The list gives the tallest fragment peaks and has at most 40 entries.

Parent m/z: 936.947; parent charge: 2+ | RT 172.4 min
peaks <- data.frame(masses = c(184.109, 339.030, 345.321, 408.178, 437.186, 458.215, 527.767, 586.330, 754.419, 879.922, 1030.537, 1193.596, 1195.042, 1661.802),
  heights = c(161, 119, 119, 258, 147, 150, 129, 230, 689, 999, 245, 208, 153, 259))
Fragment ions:
- y5+, 586.330
- y7+ +PA, 754.419
- y9+ +FE, 1030.537
- y10+ +Y, 1193.596
- y14+, 1661.802
- y15++ +P, 879.922
- a2+, 184.109
Assignment: NPPQNEYFEPAPSNLR - 90%
Mods: none | Elemental formula: C83H121N23O27 | Calculated mass: 1871.8802 Da | From protein: Uncharacterized protein (TRIADDRAFT_24598, B3RUE9) | Location: 485-500 | Order not shown by the fragments: P3-E6, F8-E9, P10-A11, P12-R16

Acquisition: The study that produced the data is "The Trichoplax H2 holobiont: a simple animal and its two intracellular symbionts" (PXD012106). Sampled organism(s): Trichoplax sp. H2. Recorded for this sample: material: whole animals. Protease for the digest: trypsin. Acquisition: HCD on Q Exactive.